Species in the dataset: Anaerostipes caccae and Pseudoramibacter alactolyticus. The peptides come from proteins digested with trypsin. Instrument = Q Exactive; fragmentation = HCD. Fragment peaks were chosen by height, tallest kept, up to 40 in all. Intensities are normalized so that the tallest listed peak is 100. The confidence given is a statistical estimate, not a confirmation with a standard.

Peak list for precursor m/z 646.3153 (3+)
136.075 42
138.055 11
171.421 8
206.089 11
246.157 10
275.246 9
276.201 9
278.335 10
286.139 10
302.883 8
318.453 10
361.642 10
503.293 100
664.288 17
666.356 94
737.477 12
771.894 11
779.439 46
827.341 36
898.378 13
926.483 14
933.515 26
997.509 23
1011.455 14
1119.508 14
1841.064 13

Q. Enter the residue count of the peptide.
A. 17 residues long.

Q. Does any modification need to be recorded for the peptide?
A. Reportable modification: yes; carbamidomethylation on C6 and oxidation on M10.

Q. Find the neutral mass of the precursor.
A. Neutral mass = 3 × (m/z − 1.00728) = 1935.924 Da.

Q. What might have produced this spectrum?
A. IGDFAC[+57.0215]YIAM[+15.9949]LYGLSAR
Est. probability: 0.99

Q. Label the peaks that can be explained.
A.
136.075  imm Y
246.157  y2
286.139  b3
503.293  y5
664.288  b6
666.356  y6
779.439  y7
827.341  b7
926.483  y8
933.515  y9-CH4SO
997.509  y9
1011.455  b9

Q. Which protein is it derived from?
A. Uncharacterized protein (ANACAC_00962, B0MC19, Anaerostipes caccae), residues 133 to 149.

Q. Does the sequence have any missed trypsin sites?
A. No.